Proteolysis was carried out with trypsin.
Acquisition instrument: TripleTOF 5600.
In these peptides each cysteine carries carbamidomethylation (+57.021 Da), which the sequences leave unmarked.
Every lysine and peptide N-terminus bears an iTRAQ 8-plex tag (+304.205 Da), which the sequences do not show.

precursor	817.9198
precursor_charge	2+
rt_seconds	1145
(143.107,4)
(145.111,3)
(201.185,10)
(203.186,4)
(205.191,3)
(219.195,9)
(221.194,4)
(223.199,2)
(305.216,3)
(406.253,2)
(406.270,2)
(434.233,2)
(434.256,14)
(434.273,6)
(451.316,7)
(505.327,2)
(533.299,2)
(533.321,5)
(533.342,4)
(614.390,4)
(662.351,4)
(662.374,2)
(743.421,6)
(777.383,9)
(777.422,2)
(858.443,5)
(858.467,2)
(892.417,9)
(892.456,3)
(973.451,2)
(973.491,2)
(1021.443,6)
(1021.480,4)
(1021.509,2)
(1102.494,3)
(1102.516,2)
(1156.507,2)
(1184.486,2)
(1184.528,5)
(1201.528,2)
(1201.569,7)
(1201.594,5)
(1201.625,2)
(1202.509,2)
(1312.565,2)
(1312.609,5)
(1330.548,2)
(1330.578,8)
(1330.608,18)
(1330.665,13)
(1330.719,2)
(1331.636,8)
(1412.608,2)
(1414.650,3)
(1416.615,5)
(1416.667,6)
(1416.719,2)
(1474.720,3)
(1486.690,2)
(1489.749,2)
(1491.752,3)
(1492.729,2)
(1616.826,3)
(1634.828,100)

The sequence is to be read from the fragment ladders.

The precursor sits at m/z 817.9198 with charge 2+, so the neutral mass is 1633.825 Da.

Beginning at water plus a proton (19.018), read the y ions from the C-terminus:
y1 451.316: +432.298 = K(+304.21)
y2 614.390: +163.074 = Y
y3 743.421: +129.031 = E
y4 858.443: +115.022 = D
y6 1102.516: +244.073 = perhaps D + E, or M(+15.99) + P (order unknown)
y7 1201.594: +99.078 = V
Mass difference, last y ion to MH+: 433.24 = E with the terminal +304.21

b fragments, read from the N-terminus, starting with one proton (1.007):
b1 434.256: +433.249 = E with the terminal +304.21
b2 533.321: +99.065 = V
b3 662.374: +129.053 = E
b4 777.383: +115.009 = D
b5 892.417: +115.034 = D
b7 1184.528: +292.111 = perhaps E + Y (order unknown)
Last b ion to MH+ minus water: 432.29 = K(+304.21)

The matching peptide is EVEDDEYK; 1633.830 Da is its calculated mass.

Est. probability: 99%
Interpreted peaks:
1634.828: parent
434.256: b1
777.383: b4
892.417: b5
451.316: y1
743.421: y3
1201.594: y7
1184.528: b7
533.321: b2
858.443: y4
614.390: y2
1021.480: b6
973.491: y5
505.327: a2
662.374: b3
1102.516: y6
406.253: a1